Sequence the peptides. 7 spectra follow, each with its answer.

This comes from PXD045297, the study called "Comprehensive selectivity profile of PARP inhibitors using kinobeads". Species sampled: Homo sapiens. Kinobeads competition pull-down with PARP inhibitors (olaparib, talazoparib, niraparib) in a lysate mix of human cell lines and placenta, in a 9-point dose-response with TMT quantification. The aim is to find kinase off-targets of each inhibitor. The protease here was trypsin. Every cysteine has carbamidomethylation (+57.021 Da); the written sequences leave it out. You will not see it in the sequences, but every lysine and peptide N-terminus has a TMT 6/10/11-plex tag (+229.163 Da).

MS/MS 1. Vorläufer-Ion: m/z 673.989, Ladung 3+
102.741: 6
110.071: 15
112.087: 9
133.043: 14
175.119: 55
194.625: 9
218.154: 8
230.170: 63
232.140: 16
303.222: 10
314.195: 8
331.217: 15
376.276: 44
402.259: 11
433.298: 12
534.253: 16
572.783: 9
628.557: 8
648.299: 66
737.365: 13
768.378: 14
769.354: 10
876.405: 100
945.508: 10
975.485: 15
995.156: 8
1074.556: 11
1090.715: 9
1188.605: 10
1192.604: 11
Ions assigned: 112.087 [imm R-17] | 133.043 [imm C(cam)] | 175.119 [y1] | 194.625 [y3^2] | 230.170 [cleaved tag] | 314.195 [y2-17] | 331.217 [y2] | 534.253 [b3] | 572.783 [y10^2] | 648.299 [b4] | 768.378 [y7-18] | 769.354 [y7-17] | 876.405 [b6] | 975.485 [b7] | 1074.556 [b8]
Best match: GSCNIDVVCPEGDGRR
Confidence: high, 99%
Other candidates: none
Modified residues: only the fixed ones; Formula: C77[13C]4H135N26[15N]O29S2; Calculated mass: 2018.9465 Da; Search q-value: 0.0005; Precursor neutral mass: 2018.945 Da; Peptide ends: one end was not made by the enzyme; Residues the ladder does not order: G1-C3, I5-D6, C9-D13

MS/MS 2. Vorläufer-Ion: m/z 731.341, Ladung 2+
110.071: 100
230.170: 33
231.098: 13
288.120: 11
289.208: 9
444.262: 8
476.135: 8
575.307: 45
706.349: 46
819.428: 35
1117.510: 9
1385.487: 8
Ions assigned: 110.071 [imm H] | 230.170 [cleaved tag] | 231.098 [y2] | 288.120 [y3] | 575.307 [b3] | 706.349 [b4] | 819.428 [b5]
Best match: VMDMLHSMGPD
Confidence: high, 99%
Other candidates: none
Modified residues: only the fixed ones; Formula: C58[13C]4H101N14[15N]O19S3; Calculated mass: 1460.6665 Da; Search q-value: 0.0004; Precursor neutral mass: 1460.667 Da; Peptide ends: one end was not made by the enzyme; Residues the ladder does not order: V1-D3, H6-M8, P10-D11

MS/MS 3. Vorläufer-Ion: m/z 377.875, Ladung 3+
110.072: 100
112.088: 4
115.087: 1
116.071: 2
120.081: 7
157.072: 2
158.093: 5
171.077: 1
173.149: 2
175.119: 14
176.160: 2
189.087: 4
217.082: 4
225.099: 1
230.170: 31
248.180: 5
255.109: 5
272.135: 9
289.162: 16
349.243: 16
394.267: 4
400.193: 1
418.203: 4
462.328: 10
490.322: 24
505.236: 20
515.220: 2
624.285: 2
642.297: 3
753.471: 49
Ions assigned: 110.072 [imm H] | 112.088 [imm R-17] | 120.081 [imm F] | 158.093 [y1-17] | 175.119 [y1] | 189.087 [internal SE-28] | 217.082 [internal SE] | 225.099 [internal HS] | 230.170 [cleaved tag] | 272.135 [y2-17] | 289.162 [y2] | 349.243 [a1] | 400.193 [y3-18] | 418.203 [y3] | 462.328 [a2] | 490.322 [b2] | 505.236 [y4] | 624.285 [y5-18] | 642.297 [y5]
Best match: FIHSENR
Confidence: high, 99%
Other candidates: none
Modified residues: only the fixed ones; Formula: C47[13C]4H79N14[15N]O14; Calculated mass: 1130.6035 Da; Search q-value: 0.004; Precursor neutral mass: 1130.603 Da; Peptide ends: one end was not made by the enzyme; Residues the ladder does not order: F1-I2

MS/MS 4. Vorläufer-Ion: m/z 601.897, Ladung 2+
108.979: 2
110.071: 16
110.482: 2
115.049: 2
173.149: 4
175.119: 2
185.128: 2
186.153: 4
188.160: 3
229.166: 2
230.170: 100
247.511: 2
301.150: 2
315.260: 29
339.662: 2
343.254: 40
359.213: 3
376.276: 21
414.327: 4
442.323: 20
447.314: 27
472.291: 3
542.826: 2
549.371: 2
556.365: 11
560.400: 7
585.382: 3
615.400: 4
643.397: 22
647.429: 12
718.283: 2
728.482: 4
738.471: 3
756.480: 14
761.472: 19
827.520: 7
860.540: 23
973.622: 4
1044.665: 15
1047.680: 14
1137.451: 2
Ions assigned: 185.128 [internal IA] | 230.170 [cleaved tag] | 301.150 [internal VNS] | 315.260 [a1] | 343.254 [b1] | 376.276 [y1] | 414.327 [a2] | 442.323 [b2] | 447.314 [y2] | 556.365 [b3] | 560.400 [y3] | 615.400 [a4] | 643.397 [b4] | 647.429 [y4] | 728.482 [a5] | 738.471 [b5-18] | 756.480 [b5] | 761.472 [y5] | 827.520 [b6] | 860.540 [y6]
Best match: LVNSIAK
Confidence: high, 99%
Other candidates: none
Modified residues: only the fixed ones; Formula: C49[13C]8H101N11[15N]2O14; Calculated mass: 1201.7800 Da; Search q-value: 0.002; Precursor neutral mass: 1201.779 Da; Peptide ends: one end was not made by the enzyme; Residues the ladder does not order: none

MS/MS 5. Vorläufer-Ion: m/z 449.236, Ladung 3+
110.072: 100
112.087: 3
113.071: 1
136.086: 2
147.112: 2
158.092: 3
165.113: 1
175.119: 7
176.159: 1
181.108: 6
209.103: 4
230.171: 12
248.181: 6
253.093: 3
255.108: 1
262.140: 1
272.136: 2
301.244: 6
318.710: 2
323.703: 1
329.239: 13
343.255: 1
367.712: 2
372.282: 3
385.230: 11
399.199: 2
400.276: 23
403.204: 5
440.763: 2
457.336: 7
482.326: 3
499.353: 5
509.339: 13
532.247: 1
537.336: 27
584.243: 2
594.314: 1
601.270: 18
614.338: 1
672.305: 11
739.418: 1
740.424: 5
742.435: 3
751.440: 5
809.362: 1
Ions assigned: 110.072 [imm H] | 112.087 [imm R-17] | 158.092 [y1-17] | 175.119 [y1] | 181.108 [internal AH-28] | 209.103 [internal AH] | 230.171 [cleaved tag] | 272.136 [y2-17] | 301.244 [a1] | 329.239 [b1] | 372.282 [a2] | 400.276 [b2] | 403.204 [y3] | 509.339 [a3] | 532.247 [y4] | 537.336 [b3] | 584.243 [y5-17] | 601.270 [y5] | 672.305 [y6] | 809.362 [y7]
Best match: VAHHAS[Dehydrated]ENNR
Confidence: fairly high, 90%
Other candidates: none
Modified residues: dehydration on S6; Formula: C53[13C]4H89N20[15N]O17; Calculated mass: 1344.6850 Da; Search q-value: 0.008; Precursor neutral mass: 1344.686 Da; Residues the ladder does not order: none

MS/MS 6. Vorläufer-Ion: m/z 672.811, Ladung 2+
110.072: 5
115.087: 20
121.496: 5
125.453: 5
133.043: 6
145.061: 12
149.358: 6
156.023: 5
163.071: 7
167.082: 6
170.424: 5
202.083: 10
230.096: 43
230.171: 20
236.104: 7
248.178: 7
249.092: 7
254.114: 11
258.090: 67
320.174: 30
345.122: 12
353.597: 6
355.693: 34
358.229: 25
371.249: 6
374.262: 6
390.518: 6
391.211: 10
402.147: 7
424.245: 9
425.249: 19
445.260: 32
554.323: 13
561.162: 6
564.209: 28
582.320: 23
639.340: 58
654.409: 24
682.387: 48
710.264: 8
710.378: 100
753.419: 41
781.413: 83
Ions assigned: 110.072 [imm H] | 133.043 [imm C(cam)] | 145.061 [y2-18] | 163.071 [y2] | 202.083 [y3-18] | 230.096 [internal PC-28] | 230.171 [cleaved tag] | 258.090 [internal PC] | 345.122 [internal PCS] | 358.229 [b1] | 391.211 [b6^2] | 402.147 [internal PCSG] | 445.260 [b2] | 554.323 [a3] | 564.209 [y6] | 582.320 [b3] | 639.340 [b4] | 682.387 [a5] | 710.378 [b5] | 753.419 [a6] | 781.413 [b6]
Best match: QSHGAAPCSGGS
Confidence: high, 99%
Other candidates: none
Modified residues: only the fixed ones; Formula: C50[13C]4H86N17[15N]O20S; Calculated mass: 1343.6091 Da; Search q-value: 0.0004; Precursor neutral mass: 1343.607 Da; Peptide ends: one end was not made by the enzyme; Residues the ladder does not order: P7-G10, G11-S12

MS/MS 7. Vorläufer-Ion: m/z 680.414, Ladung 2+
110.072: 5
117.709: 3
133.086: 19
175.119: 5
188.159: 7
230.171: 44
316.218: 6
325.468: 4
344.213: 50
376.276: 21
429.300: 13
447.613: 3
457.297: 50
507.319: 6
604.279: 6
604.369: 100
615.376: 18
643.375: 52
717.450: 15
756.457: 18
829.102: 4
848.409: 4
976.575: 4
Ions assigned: 230.171 [cleaved tag] | 316.218 [a1] | 344.213 [b1] | 376.276 [y1] | 429.300 [a2] | 457.297 [b2] | 507.319 [y2] | 604.369 [y3] | 615.376 [a3] | 643.375 [b3] | 717.450 [y4] | 756.457 [b4]
Best match: NIWIPMK
Confidence: high, 99%
Other candidates: none
Modified residues: only the fixed ones; Formula: C59[13C]8H108N12[15N]2O13S; Calculated mass: 1358.8150 Da; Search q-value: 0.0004; Precursor neutral mass: 1358.813 Da; Residues the ladder does not order: none